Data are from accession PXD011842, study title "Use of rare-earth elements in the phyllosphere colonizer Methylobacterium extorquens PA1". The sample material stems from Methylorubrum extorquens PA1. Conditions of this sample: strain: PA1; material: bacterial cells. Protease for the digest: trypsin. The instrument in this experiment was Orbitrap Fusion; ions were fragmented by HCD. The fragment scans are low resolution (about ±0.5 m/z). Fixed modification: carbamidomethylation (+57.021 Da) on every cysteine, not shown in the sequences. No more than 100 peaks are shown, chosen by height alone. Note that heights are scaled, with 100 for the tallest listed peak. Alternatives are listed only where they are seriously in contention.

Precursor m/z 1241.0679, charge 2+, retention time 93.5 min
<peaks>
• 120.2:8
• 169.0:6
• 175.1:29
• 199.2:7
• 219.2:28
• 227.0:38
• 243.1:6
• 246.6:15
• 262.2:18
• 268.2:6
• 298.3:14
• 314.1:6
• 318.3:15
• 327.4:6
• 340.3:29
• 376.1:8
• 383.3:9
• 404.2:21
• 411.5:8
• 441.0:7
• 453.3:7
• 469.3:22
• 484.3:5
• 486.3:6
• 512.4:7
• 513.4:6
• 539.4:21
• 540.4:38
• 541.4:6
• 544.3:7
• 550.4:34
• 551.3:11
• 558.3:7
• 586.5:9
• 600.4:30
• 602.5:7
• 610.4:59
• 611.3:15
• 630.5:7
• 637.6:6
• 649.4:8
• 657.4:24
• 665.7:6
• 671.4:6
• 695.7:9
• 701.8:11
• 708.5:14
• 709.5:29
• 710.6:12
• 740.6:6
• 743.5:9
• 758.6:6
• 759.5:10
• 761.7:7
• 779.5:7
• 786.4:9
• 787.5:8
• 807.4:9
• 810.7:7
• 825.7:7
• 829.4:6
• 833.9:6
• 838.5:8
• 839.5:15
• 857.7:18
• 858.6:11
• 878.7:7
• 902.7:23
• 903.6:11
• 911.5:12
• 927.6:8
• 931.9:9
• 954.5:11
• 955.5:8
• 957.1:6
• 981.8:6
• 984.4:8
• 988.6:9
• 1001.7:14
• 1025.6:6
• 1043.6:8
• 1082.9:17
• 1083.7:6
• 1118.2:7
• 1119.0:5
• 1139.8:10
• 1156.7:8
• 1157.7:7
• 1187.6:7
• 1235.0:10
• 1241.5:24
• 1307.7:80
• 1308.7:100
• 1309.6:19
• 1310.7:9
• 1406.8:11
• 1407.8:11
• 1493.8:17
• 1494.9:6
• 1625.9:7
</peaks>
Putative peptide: FVAPEIEAMSVPAWDCQPYDR (confident)
Modified residues: only the fixed ones | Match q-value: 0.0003 | Protein: Transcription-repair-coupling factor (mfd, A0AAX3WE50) | Residues: 89-109 | Protein's organism: Methylorubrum extorquens | Precursor neutral mass: 2480.121 Da
Interpreted peaks: [(175.1, "y1"), (453.3, "y3"), (550.4, "y4"), (838.5, "y6"), (1307.7, "y10"), (1406.8, "y11"), (1493.8, "y12"), (1082.9, "y18(2+)"), (1118.2, "y19(2+)"), (318.3, "b3"), (544.3, "b5"), (657.4, "b6"), (786.4, "b7"), (857.7, "b8"), (988.6, "b9"), (839.5, "b8-18"), (1156.7, "b11-18"), (1625.9, "b15-18"), (219.2, "a2"), (758.6, "a7"), (829.4, "a8"), (551.3, "y4+i"), (858.6, "b8+i"), (1157.7, "b11-18+i"), (1407.8, "y11+i"), (1494.9, "y12+i")]